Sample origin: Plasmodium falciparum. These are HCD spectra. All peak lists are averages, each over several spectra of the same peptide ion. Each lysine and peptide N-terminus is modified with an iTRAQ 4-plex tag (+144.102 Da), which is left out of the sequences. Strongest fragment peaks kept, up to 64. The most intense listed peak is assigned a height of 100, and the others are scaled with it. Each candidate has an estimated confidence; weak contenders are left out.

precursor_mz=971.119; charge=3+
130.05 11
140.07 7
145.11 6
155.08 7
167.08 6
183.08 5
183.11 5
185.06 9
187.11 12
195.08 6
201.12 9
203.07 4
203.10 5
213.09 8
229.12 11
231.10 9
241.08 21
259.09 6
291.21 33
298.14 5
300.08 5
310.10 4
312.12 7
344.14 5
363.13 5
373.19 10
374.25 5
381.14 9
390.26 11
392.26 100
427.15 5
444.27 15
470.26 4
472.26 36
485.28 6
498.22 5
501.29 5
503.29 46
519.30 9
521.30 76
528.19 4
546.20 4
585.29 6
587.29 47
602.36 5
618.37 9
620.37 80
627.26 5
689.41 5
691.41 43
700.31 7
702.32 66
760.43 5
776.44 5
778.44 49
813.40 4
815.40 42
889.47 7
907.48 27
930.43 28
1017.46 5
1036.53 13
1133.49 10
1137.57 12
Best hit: NNVDDLDSDVEEADVTEESAVETK
How sure: very strong
Monoisotopic mass: 2910.3346 Da; Bonds covered: 16 of 23; Residues whose order the peaks leave open: N1-N2, D9-V15
What each peak is:
- cleaved tag, 145.11
- int. VT-H2O, 183.11
- int. DS-H2O, 185.06
- int. VT, 201.12
- int. DS, 203.07
- int. TE-CO, 203.10
- int. TE-H2O, 213.09
- int. DL, 229.12
- int. TE, 231.10
- int. EE-H2O, 241.08
- int. EE, 259.09
- y1, 291.21
- int. DDL, 344.14
- b2, 373.19
- y2-H2O, 374.25
- y2, 392.26
- a3, 444.27
- b3, 472.26
- y3-H2O, 503.29
- y3, 521.30
- b4, 587.29
- y4-H2O, 602.36
- y4, 620.37
- y5, 691.41
- b5, 702.32
- y6-H2O, 760.43
- y6, 778.44
- b6, 815.40
- y7-H2O, 889.47
- y7, 907.48
- b7, 930.43
- b8, 1017.46
- y8, 1036.53
- y9, 1137.57